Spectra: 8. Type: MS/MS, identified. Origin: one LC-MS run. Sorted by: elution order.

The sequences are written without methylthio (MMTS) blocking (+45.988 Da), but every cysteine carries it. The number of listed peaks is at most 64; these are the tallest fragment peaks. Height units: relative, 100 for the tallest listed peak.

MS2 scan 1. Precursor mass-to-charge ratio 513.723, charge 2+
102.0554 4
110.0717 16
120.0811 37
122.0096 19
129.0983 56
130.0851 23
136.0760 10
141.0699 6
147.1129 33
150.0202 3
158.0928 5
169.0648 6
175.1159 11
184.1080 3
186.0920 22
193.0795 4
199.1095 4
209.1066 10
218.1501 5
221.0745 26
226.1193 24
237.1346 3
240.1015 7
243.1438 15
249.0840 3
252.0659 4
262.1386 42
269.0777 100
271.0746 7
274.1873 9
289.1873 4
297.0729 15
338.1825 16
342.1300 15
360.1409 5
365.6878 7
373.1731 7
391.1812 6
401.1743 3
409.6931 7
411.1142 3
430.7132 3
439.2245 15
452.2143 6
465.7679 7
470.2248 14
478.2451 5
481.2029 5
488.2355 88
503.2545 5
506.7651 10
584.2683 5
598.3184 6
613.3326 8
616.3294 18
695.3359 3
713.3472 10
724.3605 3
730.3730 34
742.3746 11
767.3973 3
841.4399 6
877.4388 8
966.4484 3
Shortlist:
* CFNKPEDK, confident
Cleavages seen: 7 of 7
Neutral mass: 1025.431 Da
Fragment annotation:
102.0554 4 immonium E
110.0717 16 ?
120.0811 37 immonium F
122.0096 19 a(1)
129.0983 56 ?
130.0851 23 y(1)-NH3
136.0760 10 ?
141.0699 6 ?
147.1129 33 y(1)
150.0202 3 ?
158.0928 5 ?
169.0648 6 ?
175.1159 11 ?
184.1080 3 ?
186.0920 22 ?
193.0795 4 ?
199.1095 4 ?
209.1066 10 ?
218.1501 5 ?
221.0745 26 ?
226.1193 24 ?
237.1346 3 ?
240.1015 7 ?
243.1438 15 NK internal
249.0840 3 ?
252.0659 4 ?
262.1386 42 y(2)
269.0777 100 a(2)
271.0746 7 ?
274.1873 9 ?
289.1873 4 ?
297.0729 15 b(2)
338.1825 16 ?
342.1300 15 PED internal
360.1409 5 ?
365.6878 7 y(6)²⁺
373.1731 7 y(3)-H2O
391.1812 6 y(3)
401.1743 3 ?
409.6931 7 ?
411.1142 3 b(3)
430.7132 3 y(7)-NH3²⁺
439.2245 15 y(7)²⁺
452.2143 6 ?
465.7679 7 ?
470.2248 14 y(4)-H2O
478.2451 5 ?
481.2029 5 ?
488.2355 88 y(4)
503.2545 5 ?
506.7651 10 ?
584.2683 5 ?
598.3184 6 y(5)-H2O
613.3326 8 ?
616.3294 18 y(5)
695.3359 3 ?
713.3472 10 y(6)-NH3
724.3605 3 ?
730.3730 34 y(6)
742.3746 11 ?
767.3973 3 ?
841.4399 6 ?
877.4388 8 y(7)
966.4484 3 ?

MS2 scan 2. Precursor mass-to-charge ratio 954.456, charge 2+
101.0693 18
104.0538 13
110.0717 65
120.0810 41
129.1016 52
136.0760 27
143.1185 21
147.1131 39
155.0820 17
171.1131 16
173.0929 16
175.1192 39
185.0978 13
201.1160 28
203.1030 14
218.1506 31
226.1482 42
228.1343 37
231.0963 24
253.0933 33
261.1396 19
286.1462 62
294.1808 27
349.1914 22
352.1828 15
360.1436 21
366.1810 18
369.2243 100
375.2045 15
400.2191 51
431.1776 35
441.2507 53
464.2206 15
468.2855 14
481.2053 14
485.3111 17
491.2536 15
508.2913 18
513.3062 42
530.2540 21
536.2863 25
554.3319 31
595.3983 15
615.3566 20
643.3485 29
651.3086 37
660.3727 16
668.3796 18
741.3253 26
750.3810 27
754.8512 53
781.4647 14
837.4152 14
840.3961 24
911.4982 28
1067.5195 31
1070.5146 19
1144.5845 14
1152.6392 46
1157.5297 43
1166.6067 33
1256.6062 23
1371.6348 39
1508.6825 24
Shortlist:
* GIDIHDVSMVVNYDMAK with an M+1 precursor, confident
Cleavages seen: 12 of 16
Neutral mass: 1906.897 Da (M+1 peak)
Fragment annotation:
101.0693 18 ?
104.0538 13 immonium M
110.0717 65 immonium H
120.0810 41 ?
129.1016 52 y(1)-H2O
136.0760 27 immonium Y
143.1185 21 a(2)
147.1131 39 y(1)
155.0820 17 ?
171.1131 16 b(2)
173.0929 16 ?
175.1192 39 ?
185.0978 13 ?
201.1160 28 ?
203.1030 14 ?
218.1506 31 y(2)
226.1482 42 ?
228.1343 37 ?
231.0963 24 ?
253.0933 33 ?
261.1396 19 ?
286.1462 62 ?
294.1808 27 ?
349.1914 22 y(3)
352.1828 15 ?
360.1436 21 ?
366.1810 18 DIH internal
369.2243 100 ?
375.2045 15 ?
400.2191 51 ?
431.1776 35 ?
441.2507 53 ?
464.2206 15 y(4)
468.2855 14 ?
481.2053 14 DIHD internal
485.3111 17 ?
491.2536 15 ?
508.2913 18 a(5)
513.3062 42 ?
530.2540 21 ?
536.2863 25 b(5)
554.3319 31 ?
595.3983 15 ?
615.3566 20 ?
643.3485 29 ?
651.3086 37 b(6)
660.3727 16 ?
668.3796 18 ?
741.3253 26 y(6)
750.3810 27 b(7)
754.8512 53 y(13)²⁺
781.4647 14 ?
837.4152 14 b(8)
840.3961 24 y(7)
911.4982 28 ?
1067.5195 31 b(10)
1070.5146 19 y(9)
1144.5845 14 ?
1152.6392 46 ?
1157.5297 43 y(10)
1166.6067 33 b(11)
1256.6062 23 y(11)
1371.6348 39 y(12)
1508.6825 24 y(13)

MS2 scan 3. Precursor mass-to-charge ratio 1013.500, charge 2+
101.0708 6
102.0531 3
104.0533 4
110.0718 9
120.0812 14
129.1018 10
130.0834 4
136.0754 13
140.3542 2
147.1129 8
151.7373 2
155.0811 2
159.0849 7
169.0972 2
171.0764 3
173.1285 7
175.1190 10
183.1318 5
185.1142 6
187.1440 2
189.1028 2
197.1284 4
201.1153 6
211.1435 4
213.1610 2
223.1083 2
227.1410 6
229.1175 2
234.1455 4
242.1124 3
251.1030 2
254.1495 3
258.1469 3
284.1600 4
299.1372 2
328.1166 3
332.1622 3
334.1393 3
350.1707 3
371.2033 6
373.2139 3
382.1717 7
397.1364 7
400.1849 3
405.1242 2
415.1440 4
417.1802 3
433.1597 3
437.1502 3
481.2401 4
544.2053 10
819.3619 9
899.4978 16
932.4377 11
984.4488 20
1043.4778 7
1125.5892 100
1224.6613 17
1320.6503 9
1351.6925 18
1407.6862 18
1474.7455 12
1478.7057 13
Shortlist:
* GTTGTQASFLQLFEGDHSK with an M+2 precursor, probable
Cleavages seen: 8 of 18
Neutral mass: 2024.985 Da (M+2 peak)
Fragment annotation:
101.0708 6 immonium Q
102.0531 3 ?
104.0533 4 ?
110.0718 9 immonium H
120.0812 14 immonium F
129.1018 10 y(1)-H2O
130.0834 4 ?
136.0754 13 ?
140.3542 2 ?
147.1129 8 y(1)
151.7373 2 ?
155.0811 2 ?
159.0849 7 ?
169.0972 2 ?
171.0764 3 ?
173.1285 7 ?
175.1190 10 ?
183.1318 5 ?
185.1142 6 ?
187.1440 2 ?
189.1028 2 ?
197.1284 4 ?
201.1153 6 ?
211.1435 4 ?
213.1610 2 ?
223.1083 2 ?
227.1410 6 ?
229.1175 2 ?
234.1455 4 y(2)
242.1124 3 b(3)-H2O
251.1030 2 ?
254.1495 3 ?
258.1469 3 ?
284.1600 4 ?
299.1372 2 b(4)-H2O
328.1166 3 ?
332.1622 3 ?
334.1393 3 FEG internal
350.1707 3 ?
371.2033 6 y(3)
373.2139 3 ?
382.1717 7 ?
397.1364 7 ?
400.1849 3 b(5)-H2O
405.1242 2 ?
415.1440 4 ?
417.1802 3 ?
433.1597 3 ?
437.1502 3 ?
481.2401 4 ?
544.2053 10 ?
819.3619 9 y(7)
899.4978 16 ?
932.4377 11 y(8)
984.4488 20 ?
1043.4778 7 y(9)-NH3
1125.5892 100 ?
1224.6613 17 ?
1320.6503 9 y(11)
1351.6925 18 ?
1407.6862 18 y(12)
1474.7455 12 ?
1478.7057 13 y(13)

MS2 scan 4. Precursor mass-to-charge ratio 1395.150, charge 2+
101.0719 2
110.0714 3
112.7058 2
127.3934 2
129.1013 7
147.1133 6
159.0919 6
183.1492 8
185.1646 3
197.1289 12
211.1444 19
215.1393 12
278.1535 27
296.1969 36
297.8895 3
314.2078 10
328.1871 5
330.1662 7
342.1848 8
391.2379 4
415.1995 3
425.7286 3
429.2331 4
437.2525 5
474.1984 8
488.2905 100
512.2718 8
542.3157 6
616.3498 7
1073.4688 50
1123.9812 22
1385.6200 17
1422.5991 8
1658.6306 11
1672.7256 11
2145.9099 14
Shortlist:
* LTVIDTPGFGDHINNENCWQPIMK with an M+1 precursor, probable
Cleavages seen: 11 of 23
Neutral mass: 2788.285 Da (M+1 peak)
Fragment annotation:
101.0719 2 immonium Q
110.0714 3 immonium H
112.7058 2 ?
127.3934 2 ?
129.1013 7 y(1)-H2O
147.1133 6 y(1)
159.0919 6 immonium W
183.1492 8 PI-CO internal
185.1646 3 ?
197.1289 12 b(2)-H2O
211.1444 19 PI internal
215.1393 12 b(2)
278.1535 27 y(2)
296.1969 36 b(3)-H2O
297.8895 3 ?
314.2078 10 b(3)
328.1871 5 VID internal
330.1662 7 IDT internal
342.1848 8 PIM internal
391.2379 4 y(3)
415.1995 3 ?
425.7286 3 ?
429.2331 4 TVID internal
437.2525 5 ?
474.1984 8 PGFGD internal
488.2905 100 y(4)
512.2718 8 ?
542.3157 6 b(5)
616.3498 7 y(5)
1073.4688 50 y(18)²⁺
1123.9812 22 ?
1385.6200 17 ?
1422.5991 8 y(11)
1658.6306 11 ?
1672.7256 11 y(13)
2145.9099 14 ?

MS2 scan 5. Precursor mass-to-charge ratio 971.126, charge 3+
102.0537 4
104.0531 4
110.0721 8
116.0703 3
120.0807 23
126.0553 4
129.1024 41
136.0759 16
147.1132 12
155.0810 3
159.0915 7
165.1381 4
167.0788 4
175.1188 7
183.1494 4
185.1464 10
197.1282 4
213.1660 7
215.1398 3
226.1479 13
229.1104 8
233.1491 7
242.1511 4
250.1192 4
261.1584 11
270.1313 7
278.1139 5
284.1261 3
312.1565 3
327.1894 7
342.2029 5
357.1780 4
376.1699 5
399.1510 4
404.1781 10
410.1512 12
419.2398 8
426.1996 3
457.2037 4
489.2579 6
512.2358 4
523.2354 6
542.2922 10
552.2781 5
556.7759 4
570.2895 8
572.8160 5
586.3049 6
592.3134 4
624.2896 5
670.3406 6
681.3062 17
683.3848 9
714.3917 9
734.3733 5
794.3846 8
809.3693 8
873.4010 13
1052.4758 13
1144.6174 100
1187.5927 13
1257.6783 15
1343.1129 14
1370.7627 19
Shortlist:
* KPPMFLKPGDEVQCEIEELGTICNK with an M+1 precursor, confident
Cleavages seen: 12 of 24
Neutral mass: 2910.356 Da (M+1 peak)
Fragment annotation:
102.0537 4 immonium E
104.0531 4 immonium M
110.0721 8 ?
116.0703 3 ?
120.0807 23 immonium F
126.0553 4 ?
129.1024 41 y(1)-H2O
136.0759 16 ?
147.1132 12 y(1)
155.0810 3 ?
159.0915 7 ?
165.1381 4 ?
167.0788 4 ?
175.1188 7 ?
183.1494 4 ?
185.1464 10 ?
197.1282 4 ?
213.1660 7 ?
215.1398 3 ?
226.1479 13 ?
229.1104 8 ?
233.1491 7 ?
242.1511 4 ?
250.1192 4 ?
261.1584 11 y(2)
270.1313 7 ?
278.1139 5 ?
284.1261 3 ?
312.1565 3 ?
327.1894 7 ?
342.2029 5 ?
357.1780 4 EVQ internal
376.1699 5 PMF internal
399.1510 4 PGDE internal
404.1781 10 ?
410.1512 12 y(3)
419.2398 8 ?
426.1996 3 ?
457.2037 4 ?
489.2579 6 ?
512.2358 4 ?
523.2354 6 y(4)
542.2922 10 ?
552.2781 5 ?
556.7759 4 ?
570.2895 8 ?
572.8160 5 ?
586.3049 6 PPMFL internal
592.3134 4 ?
624.2896 5 y(5)
670.3406 6 ?
681.3062 17 y(6)
683.3848 9 ?
714.3917 9 b(6)
734.3733 5 b(13)²⁺
794.3846 8 y(7)
809.3693 8 ?
873.4010 13 b(15)²⁺
1052.4758 13 y(9)
1144.6174 100 ?
1187.5927 13 ?
1257.6783 15 ?
1343.1129 14 y(23)²⁺
1370.7627 19 ?

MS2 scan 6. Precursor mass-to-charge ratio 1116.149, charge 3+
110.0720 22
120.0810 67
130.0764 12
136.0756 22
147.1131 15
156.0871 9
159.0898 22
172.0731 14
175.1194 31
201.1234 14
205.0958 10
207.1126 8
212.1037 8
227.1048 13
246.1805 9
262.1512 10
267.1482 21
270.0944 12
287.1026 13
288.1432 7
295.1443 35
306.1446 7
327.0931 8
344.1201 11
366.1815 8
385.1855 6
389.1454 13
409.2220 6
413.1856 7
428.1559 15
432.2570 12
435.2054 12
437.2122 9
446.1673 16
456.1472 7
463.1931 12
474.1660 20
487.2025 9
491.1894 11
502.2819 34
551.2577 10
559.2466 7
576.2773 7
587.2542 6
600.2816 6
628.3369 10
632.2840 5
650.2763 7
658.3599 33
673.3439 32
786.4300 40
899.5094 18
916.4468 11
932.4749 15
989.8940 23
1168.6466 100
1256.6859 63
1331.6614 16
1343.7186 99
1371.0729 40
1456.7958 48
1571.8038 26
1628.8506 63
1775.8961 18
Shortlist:
* NGDGFIDLEEYIGDMYSHDGEAEEPEWVK with an M+2 precursor, probable
Cleavages seen: 11 of 28
Neutral mass: 3345.425 Da (M+2 peak)
Fragment annotation:
110.0720 22 immonium H
120.0810 67 immonium F
130.0764 12 ?
136.0756 22 immonium Y
147.1131 15 y(1)
156.0871 9 ?
159.0898 22 immonium W
172.0731 14 b(2)
175.1194 31 ?
201.1234 14 ?
205.0958 10 ?
207.1126 8 ?
212.1037 8 ?
227.1048 13 ?
246.1805 9 y(2)
262.1512 10 ?
267.1482 21 ?
270.0944 12 ?
287.1026 13 b(3)
288.1432 7 ?
295.1443 35 ?
306.1446 7 ?
327.0931 8 b(4)-NH3
344.1201 11 b(4)
366.1815 8 ?
385.1855 6 ?
389.1454 13 ?
409.2220 6 ?
413.1856 7 PEW internal
428.1559 15 ?
432.2570 12 y(3)
435.2054 12 ?
437.2122 9 ?
446.1673 16 ?
456.1472 7 ?
463.1931 12 a(5)
474.1660 20 b(5)-NH3
487.2025 9 DLEE internal
491.1894 11 b(5)
502.2819 34 ?
551.2577 10 ?
559.2466 7 ?
576.2773 7 ?
587.2542 6 b(6)-NH3
600.2816 6 ?
628.3369 10 ?
632.2840 5 ?
650.2763 7 ?
658.3599 33 y(5)
673.3439 32 ?
786.4300 40 ?
899.5094 18 ?
916.4468 11 y(7)
932.4749 15 ?
989.8940 23 y(17)²⁺
1168.6466 100 ?
1256.6859 63 ?
1331.6614 16 ?
1343.7186 99 ?
1371.0729 40 y(23)²⁺
1456.7958 48 ?
1571.8038 26 ?
1628.8506 63 ?
1775.8961 18 ?

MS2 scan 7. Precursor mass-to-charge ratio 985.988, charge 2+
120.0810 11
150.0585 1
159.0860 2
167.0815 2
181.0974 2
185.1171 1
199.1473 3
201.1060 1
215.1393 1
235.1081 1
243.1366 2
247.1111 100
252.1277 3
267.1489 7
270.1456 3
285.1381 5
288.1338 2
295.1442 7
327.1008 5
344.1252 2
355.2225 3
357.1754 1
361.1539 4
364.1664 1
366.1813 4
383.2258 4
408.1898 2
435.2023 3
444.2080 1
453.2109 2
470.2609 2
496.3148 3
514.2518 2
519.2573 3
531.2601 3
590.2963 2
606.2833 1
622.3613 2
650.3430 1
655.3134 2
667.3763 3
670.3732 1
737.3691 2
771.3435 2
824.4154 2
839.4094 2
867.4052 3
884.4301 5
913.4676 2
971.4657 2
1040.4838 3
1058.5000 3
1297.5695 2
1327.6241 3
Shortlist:
* FFASFGNLSSPTAILGNPM, confident
Cleavages seen: 12 of 18
Neutral mass: 1969.961 Da
Fragment annotation:
120.0810 11 immonium F
150.0585 1 y(1)
159.0860 2 ?
167.0815 2 ?
181.0974 2 ?
185.1171 1 ?
199.1473 3 ?
201.1060 1 ?
215.1393 1 ?
235.1081 1 SF internal
243.1366 2 ?
247.1111 100 y(2)
252.1277 3 ?
267.1489 7 a(2)
270.1456 3 PTA internal
285.1381 5 ?
288.1338 2 ?
295.1442 7 b(2)
327.1008 5 ?
344.1252 2 y(3)-NH3
355.2225 3 ?
357.1754 1 SPTA internal
361.1539 4 y(3)
364.1664 1 ?
366.1813 4 b(3)
383.2258 4 PTAI internal
408.1898 2 ?
435.2023 3 b(4)-H2O
444.2080 1 ?
453.2109 2 b(4)
470.2609 2 ?
496.3148 3 PTAIL internal
514.2518 2 ?
519.2573 3 ?
531.2601 3 y(5)
590.2963 2 ?
606.2833 1 ?
622.3613 2 ?
650.3430 1 ?
655.3134 2 ?
667.3763 3 ?
670.3732 1 ?
737.3691 2 ?
771.3435 2 b(7)
824.4154 2 ?
839.4094 2 ?
867.4052 3 b(8)-NH3
884.4301 5 b(8)
913.4676 2 ?
971.4657 2 b(9)
1040.4838 3 b(10)-H2O
1058.5000 3 b(10)
1297.5695 2 ?
1327.6241 3 b(13)

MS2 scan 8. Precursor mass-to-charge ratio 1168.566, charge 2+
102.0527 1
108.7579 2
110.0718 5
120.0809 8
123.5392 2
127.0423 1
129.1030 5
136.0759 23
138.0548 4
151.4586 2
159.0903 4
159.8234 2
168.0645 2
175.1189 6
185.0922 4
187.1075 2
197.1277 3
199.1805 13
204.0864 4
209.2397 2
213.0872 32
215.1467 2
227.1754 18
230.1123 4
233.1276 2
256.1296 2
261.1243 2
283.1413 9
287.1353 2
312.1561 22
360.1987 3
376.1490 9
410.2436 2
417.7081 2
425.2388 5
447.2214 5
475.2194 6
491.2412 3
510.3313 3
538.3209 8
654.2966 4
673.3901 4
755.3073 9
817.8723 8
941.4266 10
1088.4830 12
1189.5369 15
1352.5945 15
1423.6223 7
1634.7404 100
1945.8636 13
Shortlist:
* LLYPDVPNAYTFWTYMGGAR with an M+1 precursor, confident
Cleavages seen: 12 of 19
Neutral mass: 2335.117 Da (M+1 peak)
Fragment annotation:
102.0527 1 ?
108.7579 2 ?
110.0718 5 ?
120.0809 8 immonium F
123.5392 2 ?
127.0423 1 ?
129.1030 5 ?
136.0759 23 immonium Y
138.0548 4 ?
151.4586 2 ?
159.0903 4 immonium W
159.8234 2 ?
168.0645 2 ?
175.1189 6 y(1)
185.0922 4 PD-CO internal
187.1075 2 ?
197.1277 3 VP internal
199.1805 13 a(2)
204.0864 4 ?
209.2397 2 ?
213.0872 32 PD internal
215.1467 2 ?
227.1754 18 b(2)
230.1123 4 ?
233.1276 2 YP-CO internal
256.1296 2 ?
261.1243 2 YP internal
283.1413 9 PNA internal
287.1353 2 ?
312.1561 22 PDV internal
360.1987 3 y(4)
376.1490 9 YPD internal
410.2436 2 ?
417.7081 2 ?
425.2388 5 ?
447.2214 5 ?
475.2194 6 YPDV internal
491.2412 3 y(5)
510.3313 3 ?
538.3209 8 ?
654.2966 4 y(6)
673.3901 4 ?
755.3073 9 ?
817.8723 8 y(14)²⁺
941.4266 10 y(8)
1088.4830 12 y(9)
1189.5369 15 y(10)
1352.5945 15 y(11)
1423.6223 7 y(12)
1634.7404 100 y(14)
1945.8636 13 y(17)

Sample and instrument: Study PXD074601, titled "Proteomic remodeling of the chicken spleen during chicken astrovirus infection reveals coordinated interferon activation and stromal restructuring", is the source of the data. Origin (species): Gallus gallus. Sample conditions: strain: specific-pathogen-free White Leghorn; material: spleen; time: 4 days post-infection. The digesting enzyme was trypsin. Mass spectrometer used: Q Exactive.